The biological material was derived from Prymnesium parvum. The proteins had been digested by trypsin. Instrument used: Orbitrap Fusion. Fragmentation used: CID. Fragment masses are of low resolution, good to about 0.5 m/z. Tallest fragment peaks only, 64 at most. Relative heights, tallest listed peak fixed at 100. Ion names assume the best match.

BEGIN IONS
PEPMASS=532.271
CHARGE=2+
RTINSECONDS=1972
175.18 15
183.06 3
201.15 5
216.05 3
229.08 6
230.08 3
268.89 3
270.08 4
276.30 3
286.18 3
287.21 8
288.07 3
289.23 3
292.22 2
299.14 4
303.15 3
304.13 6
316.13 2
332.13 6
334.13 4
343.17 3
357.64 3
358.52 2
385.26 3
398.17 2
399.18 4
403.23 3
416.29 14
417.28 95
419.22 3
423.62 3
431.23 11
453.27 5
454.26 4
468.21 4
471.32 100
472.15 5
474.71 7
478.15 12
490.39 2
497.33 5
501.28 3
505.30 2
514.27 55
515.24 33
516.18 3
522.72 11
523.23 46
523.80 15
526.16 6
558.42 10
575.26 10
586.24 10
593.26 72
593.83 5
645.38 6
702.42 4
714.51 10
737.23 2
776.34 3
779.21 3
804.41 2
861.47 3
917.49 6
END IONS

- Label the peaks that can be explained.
  y4	471.32
y5 +D	586.24
y6 +K	714.51
y7 +F	861.47
y7++	431.23
b4	478.15
b5 +D	593.26
b7 +PN	804.41
b8 +L	917.49
b3-H2O	332.13
b5-H2O	575.26
a2	175.18
p-H2O++	523.23
y4 iso1	472.15

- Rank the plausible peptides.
  DSFKDPNLK
Estimated probability: 0.99
Other candidates: none

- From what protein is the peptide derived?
  Uncharacterized protein (AB1Y20_001252, A0AB34K793), residues 53 to 61.

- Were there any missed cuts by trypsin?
  It contains 1, located after K4.